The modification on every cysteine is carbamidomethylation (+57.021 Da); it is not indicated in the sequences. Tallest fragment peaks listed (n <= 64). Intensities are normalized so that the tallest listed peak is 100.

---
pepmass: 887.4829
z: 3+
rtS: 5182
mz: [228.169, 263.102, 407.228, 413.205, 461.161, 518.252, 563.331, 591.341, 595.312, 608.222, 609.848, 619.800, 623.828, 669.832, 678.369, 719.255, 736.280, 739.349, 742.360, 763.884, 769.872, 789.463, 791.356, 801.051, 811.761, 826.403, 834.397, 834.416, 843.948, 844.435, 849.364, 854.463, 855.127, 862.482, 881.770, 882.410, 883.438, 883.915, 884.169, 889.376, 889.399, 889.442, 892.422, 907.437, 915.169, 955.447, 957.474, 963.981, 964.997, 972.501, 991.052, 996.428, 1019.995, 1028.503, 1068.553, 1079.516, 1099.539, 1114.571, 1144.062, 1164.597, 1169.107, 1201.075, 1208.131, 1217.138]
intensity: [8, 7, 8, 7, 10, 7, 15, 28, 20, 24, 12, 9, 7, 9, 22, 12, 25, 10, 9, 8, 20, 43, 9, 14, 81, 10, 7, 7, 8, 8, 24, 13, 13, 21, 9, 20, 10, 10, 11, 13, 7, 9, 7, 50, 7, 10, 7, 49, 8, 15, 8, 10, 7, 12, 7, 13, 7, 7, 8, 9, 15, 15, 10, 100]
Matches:
- VKPSLDEAFVIQDDKLALDFIGAR (probable, 90%)
Modifications: none; Monoisotopic mass: 2659.4221 Da; Mass error: +1.8 ppm; Cleavages seen: 7 of 23; Neutral mass: 2659.427 Da
Labelled peaks: 1217.138 (y22++), 811.761 (y22+++), 591.341 (b11-H2O++), 862.482 (y8), 563.331 (y5), 854.463 (y23+++), 609.848 (y11++), 1208.131 (b22++), 228.169 (b2), 1114.571 (b20-NH3++), 1068.553 (y19++), 413.205 (int PSLD)

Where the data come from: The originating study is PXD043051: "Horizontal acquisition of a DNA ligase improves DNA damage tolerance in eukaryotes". The sample was sourced from Adineta vaga. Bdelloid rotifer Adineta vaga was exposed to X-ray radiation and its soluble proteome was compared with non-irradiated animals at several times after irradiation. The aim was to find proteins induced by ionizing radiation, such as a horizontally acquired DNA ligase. The peptides come from proteins digested with trypsin. Acquisition instrument: timsTOF Pro.